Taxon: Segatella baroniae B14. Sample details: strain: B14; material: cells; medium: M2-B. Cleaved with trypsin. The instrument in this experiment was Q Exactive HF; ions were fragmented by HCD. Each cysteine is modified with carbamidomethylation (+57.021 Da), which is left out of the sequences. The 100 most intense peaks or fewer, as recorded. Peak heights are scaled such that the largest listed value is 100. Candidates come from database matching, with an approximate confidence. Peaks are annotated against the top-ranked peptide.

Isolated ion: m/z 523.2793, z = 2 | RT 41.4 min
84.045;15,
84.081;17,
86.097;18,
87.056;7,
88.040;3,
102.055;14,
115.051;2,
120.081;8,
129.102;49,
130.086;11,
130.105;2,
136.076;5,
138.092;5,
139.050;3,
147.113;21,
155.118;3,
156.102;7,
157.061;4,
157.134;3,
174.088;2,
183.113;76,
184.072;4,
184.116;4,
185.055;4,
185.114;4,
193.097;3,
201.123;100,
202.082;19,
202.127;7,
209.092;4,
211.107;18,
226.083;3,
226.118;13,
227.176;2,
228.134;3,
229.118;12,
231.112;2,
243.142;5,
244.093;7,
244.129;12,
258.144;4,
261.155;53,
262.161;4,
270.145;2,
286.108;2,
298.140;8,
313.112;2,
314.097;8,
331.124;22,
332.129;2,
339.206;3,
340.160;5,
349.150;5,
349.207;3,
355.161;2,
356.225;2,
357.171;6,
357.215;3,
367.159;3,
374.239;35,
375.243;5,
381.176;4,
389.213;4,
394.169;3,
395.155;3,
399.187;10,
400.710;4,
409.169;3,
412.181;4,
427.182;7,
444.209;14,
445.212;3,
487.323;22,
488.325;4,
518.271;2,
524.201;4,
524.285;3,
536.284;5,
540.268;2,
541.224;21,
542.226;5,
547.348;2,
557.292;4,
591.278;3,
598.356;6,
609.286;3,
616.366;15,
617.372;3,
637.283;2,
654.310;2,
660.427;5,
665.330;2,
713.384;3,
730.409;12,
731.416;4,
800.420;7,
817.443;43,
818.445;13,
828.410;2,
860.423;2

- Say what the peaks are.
    147.11 y1
  261.16 y2
  374.24 y3
  487.32 y4
  616.37 y5
  730.41 y6
  817.44 y7
  229.12 b2
  129.10 y1-18
  130.09 y1-17
  244.13 y2-17
  357.22 y3-17
  598.36 y5-18
  713.38 y6-17
  800.42 y7-17
  400.71 y7-17^2
  211.11 b2-18
  298.14 b3-18
  412.18 b4-18
  541.22 b5-18
  654.31 b6-18
  102.06 a1
  201.12 a2
  174.09 internal SN-28
  184.07 internal SN-18
  202.08 internal SN
  226.08 internal NE-18
  227.18 internal LL
  228.13 internal LN
  244.09 internal NE
  313.11 internal SNE-18
  331.12 internal SNE
  444.21 internal SNEL
  84.05 imm(E-18)
  84.08 imm(K-17)
  86.10 imm(L/I)
  87.06 imm(N)
  130.11 y1-18 13C
  202.13 a2 13C
  262.16 y2 13C
  332.13 internal SNE 13C
  375.24 y3 13C
  445.21 internal SNEL 13C
  488.33 y4 13C
  542.23 b5-18 13C
  617.37 y5 13C
  731.42 y6 13C
  818.45 y7 13C

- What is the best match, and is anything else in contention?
  EVSNELLNK, confident

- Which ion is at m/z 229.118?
  Identity of m/z 229.118: b2 - the first 2 residues (EV), charge 1+.

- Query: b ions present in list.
  b2.

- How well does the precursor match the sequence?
  Against the calculated m/z of 523.2798, the error is -1.0 ppm.